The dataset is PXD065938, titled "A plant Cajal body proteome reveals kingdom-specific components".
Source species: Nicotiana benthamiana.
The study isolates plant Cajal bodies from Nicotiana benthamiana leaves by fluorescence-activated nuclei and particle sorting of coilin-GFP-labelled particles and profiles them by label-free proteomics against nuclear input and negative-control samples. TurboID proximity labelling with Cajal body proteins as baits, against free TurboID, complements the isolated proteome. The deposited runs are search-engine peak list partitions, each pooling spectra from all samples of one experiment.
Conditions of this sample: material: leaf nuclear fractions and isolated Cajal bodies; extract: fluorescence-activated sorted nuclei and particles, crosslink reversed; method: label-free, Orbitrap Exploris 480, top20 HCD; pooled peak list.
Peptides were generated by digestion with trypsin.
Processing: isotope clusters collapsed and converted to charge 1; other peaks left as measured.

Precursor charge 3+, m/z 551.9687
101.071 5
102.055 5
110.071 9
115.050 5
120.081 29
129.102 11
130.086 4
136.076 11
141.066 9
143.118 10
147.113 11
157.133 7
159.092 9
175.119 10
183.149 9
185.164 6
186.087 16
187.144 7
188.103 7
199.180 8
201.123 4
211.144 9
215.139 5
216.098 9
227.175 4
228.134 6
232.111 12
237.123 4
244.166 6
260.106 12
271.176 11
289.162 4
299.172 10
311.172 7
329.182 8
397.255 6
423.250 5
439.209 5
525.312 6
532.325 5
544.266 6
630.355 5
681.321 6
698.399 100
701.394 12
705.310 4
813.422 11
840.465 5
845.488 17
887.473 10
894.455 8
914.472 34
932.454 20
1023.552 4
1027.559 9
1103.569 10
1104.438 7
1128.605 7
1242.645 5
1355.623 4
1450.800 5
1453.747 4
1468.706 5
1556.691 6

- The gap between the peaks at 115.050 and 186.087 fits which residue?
  The gap amounts to 71.037; the matching residue is alanine (A) at residue mass 71.037.

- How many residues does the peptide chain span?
  It contains 16 residues.

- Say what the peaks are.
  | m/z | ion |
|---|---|
| 110.071 | imm(H) |
| 115.050 | b2 |
| 120.081 | imm(F) |
| 129.102 | y1-H2O |
| 130.086 | y1-NH3 |
| 147.113 | y1 |
| 186.087 | b3 |
| 187.144 | int TI-CO |
| 188.103 | int NT-CO |
| 199.180 | int LL-CO |
| 215.139 | int TI |
| 216.098 | int NT |
| 227.175 | int LL |
| 228.134 | int LN |
| 271.176 | a4 |
| 299.172 | b4 |
| 311.172 | int LNT-H2O |
| 329.182 | int LNT |
| 397.255 | y3 |
| 439.209 | int PGFH |
| 698.399 | y6 |
| 813.422 | y7 |
| 914.472 | y8 |
| 1027.559 | y9 |
| 1128.605 | y10 |
| 1242.645 | y11 |
| 1450.800 | y13-H2O |

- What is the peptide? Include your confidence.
  GGALLNTITDPGFHLK [secure, 99%]